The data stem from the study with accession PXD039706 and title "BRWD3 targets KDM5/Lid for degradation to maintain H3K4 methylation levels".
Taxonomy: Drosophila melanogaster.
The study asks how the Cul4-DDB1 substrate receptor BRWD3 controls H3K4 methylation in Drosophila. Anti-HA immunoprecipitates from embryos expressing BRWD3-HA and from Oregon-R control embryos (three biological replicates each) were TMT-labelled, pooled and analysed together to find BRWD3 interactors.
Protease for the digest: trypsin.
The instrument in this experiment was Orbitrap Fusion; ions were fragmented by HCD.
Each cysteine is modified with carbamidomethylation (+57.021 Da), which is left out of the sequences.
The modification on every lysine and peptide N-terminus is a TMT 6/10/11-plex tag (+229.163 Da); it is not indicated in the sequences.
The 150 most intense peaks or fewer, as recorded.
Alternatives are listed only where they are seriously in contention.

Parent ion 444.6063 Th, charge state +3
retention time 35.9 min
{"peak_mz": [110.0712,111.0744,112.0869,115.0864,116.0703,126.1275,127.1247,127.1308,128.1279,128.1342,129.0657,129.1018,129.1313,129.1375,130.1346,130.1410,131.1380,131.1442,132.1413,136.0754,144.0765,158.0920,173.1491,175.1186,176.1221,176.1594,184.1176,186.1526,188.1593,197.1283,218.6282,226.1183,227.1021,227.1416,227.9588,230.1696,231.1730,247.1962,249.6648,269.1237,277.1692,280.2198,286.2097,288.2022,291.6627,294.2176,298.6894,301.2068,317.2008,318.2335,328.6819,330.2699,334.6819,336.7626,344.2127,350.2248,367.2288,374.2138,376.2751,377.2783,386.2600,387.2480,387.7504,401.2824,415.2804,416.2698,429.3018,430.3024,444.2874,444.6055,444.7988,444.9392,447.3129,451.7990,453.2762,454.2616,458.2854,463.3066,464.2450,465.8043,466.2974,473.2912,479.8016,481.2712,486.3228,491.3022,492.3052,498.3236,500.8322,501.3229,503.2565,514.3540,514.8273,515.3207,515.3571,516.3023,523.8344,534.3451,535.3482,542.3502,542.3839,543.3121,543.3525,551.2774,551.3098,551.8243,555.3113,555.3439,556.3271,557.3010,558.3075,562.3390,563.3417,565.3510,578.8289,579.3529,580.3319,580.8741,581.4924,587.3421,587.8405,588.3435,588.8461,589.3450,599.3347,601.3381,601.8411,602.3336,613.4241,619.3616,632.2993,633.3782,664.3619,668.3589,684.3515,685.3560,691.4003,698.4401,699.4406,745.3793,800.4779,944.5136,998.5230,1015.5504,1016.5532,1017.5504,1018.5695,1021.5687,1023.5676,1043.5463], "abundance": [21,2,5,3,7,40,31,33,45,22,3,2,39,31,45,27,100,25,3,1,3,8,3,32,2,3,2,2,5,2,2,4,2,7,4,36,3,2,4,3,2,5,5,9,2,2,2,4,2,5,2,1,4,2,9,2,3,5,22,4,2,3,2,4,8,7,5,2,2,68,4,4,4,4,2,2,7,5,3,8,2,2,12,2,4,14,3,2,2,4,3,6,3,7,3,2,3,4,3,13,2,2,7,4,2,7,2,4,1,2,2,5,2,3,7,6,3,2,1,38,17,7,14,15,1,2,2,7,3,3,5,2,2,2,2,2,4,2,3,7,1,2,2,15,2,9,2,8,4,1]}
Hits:
* KIEEAQR (almost certain, 99%)
Monoisotopic mass: 1330.7974 Da | Mass error: -0.3 ppm | Matched intensity: 55% | Cleavages seen: 6 of 6 | Protein match: Arginine and glutamate-rich protein 1 (Arglu1, Q9VL63) | Location: 227-233
Ions assigned: y1 +R = 175.1186; y3 +AQ = 374.2138; y4 +E = 503.2565; y5 +E = 632.2993; y6 +I = 745.3793; b1^2 +K = 294.2176; b3^2 +IE = 415.2804; b4^2 +E = 479.8016; b5^2 +A = 515.3207; b6^2 +Q = 579.3529; y1-17 = 158.0920; precursor^3 = 444.6055; immonium R-17 = 112.0869; tag ion = 230.1696; reporter = 126.1275; reporter = 127.1247; reporter = 127.1308; reporter = 128.1279; reporter = 128.1342; reporter = 129.1313; reporter = 129.1375; reporter = 130.1346; reporter = 130.1410; reporter = 131.1380; reporter = 131.1442; reporter iso1 = 132.1413; y1 iso1 = 176.1221; tag ion iso1 = 231.1730; precursor^3 iso1 = 444.9392